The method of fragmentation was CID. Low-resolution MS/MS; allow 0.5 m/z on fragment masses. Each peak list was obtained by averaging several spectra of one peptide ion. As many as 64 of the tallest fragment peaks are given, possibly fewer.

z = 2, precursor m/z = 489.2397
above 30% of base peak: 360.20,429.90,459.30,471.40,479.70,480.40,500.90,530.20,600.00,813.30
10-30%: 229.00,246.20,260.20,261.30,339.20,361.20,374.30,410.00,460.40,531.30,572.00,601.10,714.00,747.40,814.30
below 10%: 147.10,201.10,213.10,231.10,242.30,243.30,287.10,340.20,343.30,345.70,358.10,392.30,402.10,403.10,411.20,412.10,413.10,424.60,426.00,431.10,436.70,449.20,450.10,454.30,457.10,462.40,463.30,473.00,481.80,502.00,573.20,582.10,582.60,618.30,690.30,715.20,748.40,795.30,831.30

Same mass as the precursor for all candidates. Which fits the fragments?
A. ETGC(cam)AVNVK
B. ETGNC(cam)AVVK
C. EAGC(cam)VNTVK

A; ETGC(cam)AVNVK.

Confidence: 0.99
Identified fragments:
y1 147.10
y2 246.20
y3 360.20
y4 459.30
y5 530.20
y6 690.30
y6++ 345.70
y7 747.40
y7++ 374.30
b2 231.10
b6 618.30
b8 831.30
y3-NH3 343.30
b2-H2O 213.10
b8-H2O 813.30
a3 260.20
p-H2O++ 480.40
y3 M+1 361.20
y4 M+1 460.40
y5 M+1 531.30
y7 M+1 748.40